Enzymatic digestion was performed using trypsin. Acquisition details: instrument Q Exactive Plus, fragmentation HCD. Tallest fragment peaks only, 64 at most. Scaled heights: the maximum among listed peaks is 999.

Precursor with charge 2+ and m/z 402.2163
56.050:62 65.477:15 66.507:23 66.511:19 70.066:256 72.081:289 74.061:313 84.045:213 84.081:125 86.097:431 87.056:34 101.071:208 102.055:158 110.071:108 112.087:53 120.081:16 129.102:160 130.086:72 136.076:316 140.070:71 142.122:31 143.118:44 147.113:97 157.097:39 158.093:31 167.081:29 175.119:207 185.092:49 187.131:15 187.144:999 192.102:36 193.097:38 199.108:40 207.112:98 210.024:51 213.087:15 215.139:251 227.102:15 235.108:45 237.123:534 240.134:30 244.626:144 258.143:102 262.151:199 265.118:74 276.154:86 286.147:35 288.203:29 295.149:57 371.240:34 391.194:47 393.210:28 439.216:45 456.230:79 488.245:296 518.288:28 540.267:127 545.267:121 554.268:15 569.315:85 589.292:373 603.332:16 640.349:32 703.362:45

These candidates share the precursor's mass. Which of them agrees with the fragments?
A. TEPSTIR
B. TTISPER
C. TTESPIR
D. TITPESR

Choice D, TITPESR.

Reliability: confident
Fragment assignments: {"187.144": "a_2", "86.097": "imm L/I", "589.292": "y_5", "74.061": "a_1", "488.245": "y_4", "70.066": "imm P", "215.139": "b_2", "84.045": "imm E-18", "175.119": "y_1", "262.151": "y_2", "102.055": "imm E", "244.626": "y_4^2", "295.149": "y_5^2", "112.087": "imm R-17", "391.194": "y_3", "199.108": "internal-TP", "286.147": "y_5-18^2", "158.093": "y_1-17", "393.210": "parent-18^2", "227.102": "internal-PE"}